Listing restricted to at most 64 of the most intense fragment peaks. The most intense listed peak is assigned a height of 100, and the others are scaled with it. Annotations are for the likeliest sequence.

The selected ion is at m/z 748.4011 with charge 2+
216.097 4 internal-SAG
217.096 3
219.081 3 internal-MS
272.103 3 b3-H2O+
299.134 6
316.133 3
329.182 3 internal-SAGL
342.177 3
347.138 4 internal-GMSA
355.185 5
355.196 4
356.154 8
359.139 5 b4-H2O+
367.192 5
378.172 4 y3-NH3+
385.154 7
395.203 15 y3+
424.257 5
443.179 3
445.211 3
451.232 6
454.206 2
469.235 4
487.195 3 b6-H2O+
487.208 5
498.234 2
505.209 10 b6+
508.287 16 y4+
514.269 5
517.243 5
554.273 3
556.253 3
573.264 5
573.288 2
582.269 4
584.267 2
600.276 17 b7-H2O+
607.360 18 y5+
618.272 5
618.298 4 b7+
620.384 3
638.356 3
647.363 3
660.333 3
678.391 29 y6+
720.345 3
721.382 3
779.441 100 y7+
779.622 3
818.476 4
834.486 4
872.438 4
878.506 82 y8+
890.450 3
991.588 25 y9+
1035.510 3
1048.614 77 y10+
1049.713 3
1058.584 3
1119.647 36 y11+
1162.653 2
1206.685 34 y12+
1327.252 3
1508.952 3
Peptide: TGMSAGLVTAVLYGR
Confidence: very high
Competing matches: none close
Mods: none
Elemental formula: C65H110N18O20S
Matched intensity: 75%
Cleavages seen: 10 of 14
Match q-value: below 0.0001
Order not fixed by the main ion series: T1-M3, Y13-R15

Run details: Protein digestion was performed with trypsin. Tandem mass spectra were obtained on timsTOF Pro.